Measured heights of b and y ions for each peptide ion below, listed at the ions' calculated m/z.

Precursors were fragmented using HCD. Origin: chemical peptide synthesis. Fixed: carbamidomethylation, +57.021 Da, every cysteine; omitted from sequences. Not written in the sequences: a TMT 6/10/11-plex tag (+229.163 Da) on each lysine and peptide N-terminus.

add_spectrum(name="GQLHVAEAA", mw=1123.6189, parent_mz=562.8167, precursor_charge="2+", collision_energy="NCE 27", mz=np.array([161.092,290.135,333.200,361.172,382.734,415.250,418.253,460.240,482.774,518.293,528.334,597.299,665.393,764.462,835.499]), abundance=np.array([30,20,420,30,400,10,410,30,999,789,60,10,120,70,20]), label=["y2+","y3+","b4++","y4+","b5++","b2+","b6++","y5+","b7++","b8++","b3+","y6+","b4+","b5+","b6+"])

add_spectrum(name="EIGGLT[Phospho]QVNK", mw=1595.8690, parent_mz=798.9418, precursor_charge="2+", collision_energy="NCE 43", mz=np.array([359.213,376.276,472.297,490.319,529.318,586.340,589.387,699.424,717.446]), abundance=np.array([999,599,280,340,220,340,160,160,130]), label=["b1+","y1+","b2+","y2+","b3+","b4+","y3+","b5+","y4+"])

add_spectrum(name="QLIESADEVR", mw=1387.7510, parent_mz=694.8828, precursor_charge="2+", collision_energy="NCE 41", mz=np.array([175.119,274.187,358.229,403.230,471.313,518.257,584.397,589.294,676.326,713.440,800.472,805.369,871.509,918.453,986.536,1031.537,1115.578]), abundance=np.array([849,999,829,619,639,30,400,30,320,390,130,160,40,240,490,270,190]), label=["y1+","y2+","b1+","y3+","b2+","y4+","b3+","y5+","y6+","b4+","b5+","y7+","b6+","y8+","b7+","y9+","b8+"])

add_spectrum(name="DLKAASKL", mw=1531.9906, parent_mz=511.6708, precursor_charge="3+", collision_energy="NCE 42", mz=np.array([132.102,345.197,408.273,443.792,458.281,479.310,489.360,522.826,538.366,576.392,594.908,647.429,701.455,718.466,815.539,957.613,1044.645]), abundance=np.array([20,999,230,220,260,240,160,170,260,340,569,360,40,390,50,40,30]), label=["y1+","b1+","b3++","b4++","b2+","b5++","y2+","b6++","y6++","y3+","y7++","y4+","b7++","y5+","b3+","b5+","b6+"])

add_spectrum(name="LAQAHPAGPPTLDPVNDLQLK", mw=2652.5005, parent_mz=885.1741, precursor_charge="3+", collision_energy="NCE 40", mz=np.array([343.254,375.727,376.276,414.291,424.253,459.772,488.282,489.360,536.809,542.350,613.387,617.418,635.864,692.401,730.502,749.914,750.446,845.529,847.499,918.536,959.572,975.557,1058.641,1155.693,1270.720]), abundance=np.array([240,430,539,200,70,90,150,310,20,669,999,190,20,20,200,70,509,80,50,80,130,110,30,190,30]), label=["b1+","b5++","y1+","b2+","b6++","b7++","b8++","y2+","b9++","b3+","b4+","y3+","y9++","b12++","y4+","b13++","b5+","y5+","b6+","b7+","y6+","b8+","y7+","y8+","y9+"])

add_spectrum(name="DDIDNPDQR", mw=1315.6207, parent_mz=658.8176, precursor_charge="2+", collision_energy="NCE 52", mz=np.array([175.119,303.178,345.197,418.204,460.224,515.257,573.308,629.300,688.335,802.378]), abundance=np.array([519,999,290,10,899,40,100,80,370,70]), label=["y1+","y2+","b1+","y3+","b2+","y4+","b3+","y5+","b4+","b5+"])

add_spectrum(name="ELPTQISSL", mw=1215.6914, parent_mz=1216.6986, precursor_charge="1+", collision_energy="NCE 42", mz=np.array([219.134,359.213,472.297,569.350,670.397,798.456]), abundance=np.array([10,999,290,40,50,30]), label=["y2+","b1+","b2+","b3+","b4+","b5+"])

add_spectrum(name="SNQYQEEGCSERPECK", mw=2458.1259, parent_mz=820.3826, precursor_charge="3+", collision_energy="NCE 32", mz=np.array([317.202,376.276,381.704,431.245,459.755,524.276,536.306,559.304,567.792,647.808,665.349,676.318,722.367,740.840,762.402,805.361,849.373,850.426,869.390,897.899,918.503,950.922,962.421,979.468,1014.951,1042.436,1071.973,1108.511,1165.532,1325.563,1351.630,1412.595,1480.672,1541.638,1737.773]), abundance=np.array([200,110,180,150,529,80,340,350,90,50,60,959,260,559,999,210,609,290,220,30,40,400,450,380,180,90,300,430,100,70,50,30,20,100,20]), label=["b1+","y1+","y4++","b2+","y5++","y6++","y2+","b3+","y7++","y8++","y3+","y9++","b4+","y10++","y4+","y11++","b12++","b5+","y12++","b13++","y5+","y13++","b14++","b6+","y14++","b15++","y15++","b7+","b8+","b9+","y9+","b10+","y10+","b11+","y12+"])

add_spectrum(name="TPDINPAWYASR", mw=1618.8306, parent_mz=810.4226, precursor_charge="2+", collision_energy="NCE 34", mz=np.array([175.119,262.151,331.218,333.188,496.251,543.298,645.317,656.382,682.331,753.368,770.425,850.421,867.477,938.514,964.464,1077.548,1124.594,1192.575,1287.657,1289.627,1358.694,1445.726]), abundance=np.array([150,30,999,50,70,519,40,70,40,20,260,220,20,160,100,390,60,40,30,699,20,30]), label=["y1+","y2+","b1+","y3+","y4+","b3+","y11++","b4+","y5+","y6+","b5+","y7+","b6+","b7+","y8+","y9+","b8+","y10+","b9+","y11+","b10+","b11+"])

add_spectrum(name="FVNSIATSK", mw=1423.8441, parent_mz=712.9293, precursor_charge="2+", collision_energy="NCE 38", mz=np.array([376.276,377.239,463.308,476.307,564.355,590.350,635.393,677.382,748.477,790.466,835.509,861.503,949.552,962.551,1048.620]), abundance=np.array([328,999,311,377,344,279,491,360,147,229,147,180,213,82,147]), label=["y1+","b1+","y2+","b2+","y3+","b3+","y4+","b4+","y5+","b5+","y6+","b6+","y7+","b7+","y8+"])